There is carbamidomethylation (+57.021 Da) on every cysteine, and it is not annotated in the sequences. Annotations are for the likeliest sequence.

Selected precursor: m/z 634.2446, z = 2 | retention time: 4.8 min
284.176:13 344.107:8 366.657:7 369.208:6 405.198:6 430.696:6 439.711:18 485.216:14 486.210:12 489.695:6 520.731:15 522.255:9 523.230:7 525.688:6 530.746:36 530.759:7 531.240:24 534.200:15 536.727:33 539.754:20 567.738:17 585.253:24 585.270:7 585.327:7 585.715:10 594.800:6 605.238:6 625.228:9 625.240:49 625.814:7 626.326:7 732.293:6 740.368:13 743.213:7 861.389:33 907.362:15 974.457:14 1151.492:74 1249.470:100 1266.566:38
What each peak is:
- precursor-H2O 2+, 625.240
- precursor-H3PO4 2+, 585.253
- y8 2+, 534.200
- y7, 907.362
- y9-H3PO4 2+, 520.731
- y8-H3PO4 2+, 485.216
- y2, 284.176
- y6, 740.368
- y5, 626.326
- y7-H3PO4 2+, 405.198
- y8-NH3 2+, 525.688
Shortlist:
- EACS[Phospho]NENVHK	very strong
Chemical formula: C46H75N16O22PS | Calculated monoisotopic mass: 1266.4700 Da | Precursor error: +3.7 ppm | Explained intensity: 25% | Bond coverage: 5 of 9 | Taxon: Homo sapiens | Neutral mass: 1266.475 Da | Order taken from the database: E1-A2, E6-V8, H9-K10

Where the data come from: The sample comes from Homo sapiens. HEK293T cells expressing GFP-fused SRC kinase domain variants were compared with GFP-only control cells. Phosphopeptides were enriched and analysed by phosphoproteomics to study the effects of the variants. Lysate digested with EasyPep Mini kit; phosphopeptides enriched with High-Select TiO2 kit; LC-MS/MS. Sample conditions: strain: HEK293T; material: cell lysate; extract: TiO2 phosphopeptide enrichment. The peptides result from digestion with trypsin.